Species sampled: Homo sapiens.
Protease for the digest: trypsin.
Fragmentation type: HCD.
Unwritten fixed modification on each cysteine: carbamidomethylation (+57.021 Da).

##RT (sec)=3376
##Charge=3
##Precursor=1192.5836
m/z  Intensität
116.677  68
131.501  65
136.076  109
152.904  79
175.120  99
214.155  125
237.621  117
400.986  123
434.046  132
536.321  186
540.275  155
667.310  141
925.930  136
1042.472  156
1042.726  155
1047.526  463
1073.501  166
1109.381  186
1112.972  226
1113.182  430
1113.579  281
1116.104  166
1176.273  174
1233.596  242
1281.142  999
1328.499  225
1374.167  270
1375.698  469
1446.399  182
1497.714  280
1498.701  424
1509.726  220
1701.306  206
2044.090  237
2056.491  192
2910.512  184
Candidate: QIDTVAAEWPAQTNYLYLTYWGTTHDLTFR with an M+1 precursor, probable
Mods: none
Formula: C166H236N40O49
Backbone bonds with an ion: 8 of 29
From protein: Multifunctional protein CAD (CAD, P27708)
Position in protein: 902-931
Neutral mass: 3574.729 Da (M+1 peak)
Assigned peaks:
175.120: y1
536.321: y4
1047.526: y9
1233.596: y10
1497.714: y12
1281.142: y21 2+
1374.167: y22 2+
1509.726: y25 2+
540.275: b5-NH3
214.155: a2
136.076: Y immonium